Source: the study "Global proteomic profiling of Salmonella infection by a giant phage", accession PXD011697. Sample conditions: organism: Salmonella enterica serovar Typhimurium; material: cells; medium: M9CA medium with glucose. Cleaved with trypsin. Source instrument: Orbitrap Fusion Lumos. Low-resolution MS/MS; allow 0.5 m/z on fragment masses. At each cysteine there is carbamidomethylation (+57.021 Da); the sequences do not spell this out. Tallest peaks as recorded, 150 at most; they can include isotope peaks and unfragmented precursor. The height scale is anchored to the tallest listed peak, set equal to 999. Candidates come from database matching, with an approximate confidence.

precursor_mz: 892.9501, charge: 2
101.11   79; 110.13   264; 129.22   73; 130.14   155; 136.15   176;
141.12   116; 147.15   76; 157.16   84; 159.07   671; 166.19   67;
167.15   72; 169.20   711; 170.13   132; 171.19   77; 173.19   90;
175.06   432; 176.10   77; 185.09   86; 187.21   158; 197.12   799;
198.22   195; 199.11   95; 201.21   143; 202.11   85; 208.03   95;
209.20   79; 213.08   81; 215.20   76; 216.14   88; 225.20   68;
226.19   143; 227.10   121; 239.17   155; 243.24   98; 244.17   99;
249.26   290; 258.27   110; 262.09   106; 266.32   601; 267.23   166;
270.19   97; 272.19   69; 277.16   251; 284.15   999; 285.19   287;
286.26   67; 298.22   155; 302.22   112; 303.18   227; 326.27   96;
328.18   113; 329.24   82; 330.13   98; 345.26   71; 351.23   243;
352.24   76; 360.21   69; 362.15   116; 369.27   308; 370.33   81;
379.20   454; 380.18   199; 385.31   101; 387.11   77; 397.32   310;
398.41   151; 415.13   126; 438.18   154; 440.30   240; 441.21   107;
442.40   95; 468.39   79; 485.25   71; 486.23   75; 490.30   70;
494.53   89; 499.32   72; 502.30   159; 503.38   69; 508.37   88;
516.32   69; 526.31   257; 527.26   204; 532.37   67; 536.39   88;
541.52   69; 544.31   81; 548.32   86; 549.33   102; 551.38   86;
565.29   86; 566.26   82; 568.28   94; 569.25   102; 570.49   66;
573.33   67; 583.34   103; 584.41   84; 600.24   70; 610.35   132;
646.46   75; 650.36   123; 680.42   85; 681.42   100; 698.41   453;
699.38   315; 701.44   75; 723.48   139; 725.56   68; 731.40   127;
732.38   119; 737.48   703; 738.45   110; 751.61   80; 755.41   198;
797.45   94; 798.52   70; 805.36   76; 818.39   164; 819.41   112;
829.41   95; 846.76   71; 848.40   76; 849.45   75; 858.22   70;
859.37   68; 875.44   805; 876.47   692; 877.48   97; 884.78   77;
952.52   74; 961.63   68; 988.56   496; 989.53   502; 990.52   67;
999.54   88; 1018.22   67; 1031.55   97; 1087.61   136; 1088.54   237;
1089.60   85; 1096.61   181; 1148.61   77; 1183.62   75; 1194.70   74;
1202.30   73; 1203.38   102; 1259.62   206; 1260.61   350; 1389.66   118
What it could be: {"[+26.0157]-VASIEGDVLGSYQHGAR": "45%", "[+26.0157]-VASLEGDVLGSYQHGAR": "45%"}
Measured neutral mass: 1783.886 Da
Ion assignments, assuming the first: Imm-H at 110.13; Imm-Y at 136.15; y1-H2O at 157.16; a2 at 169.20; y1 at 175.06; b2 at 197.12; b3 at 284.15; y3 at 303.18; a4 at 369.27; b4-H2O at 379.20; b4 at 397.32; y4 at 440.30; b5-H2O at 508.37; b5 at 526.31; y10^2 at 544.31; b6-H2O at 565.29; y5 at 568.28; b6 at 583.34; b7-H2O at 680.42; b7 at 698.41; y6 at 731.40; y14^2 at 751.61; b8 at 797.45; y7 at 818.39; y7 M+1 at 819.41; y8 at 875.44; y9 at 988.56; y10 at 1087.61; y12 at 1259.62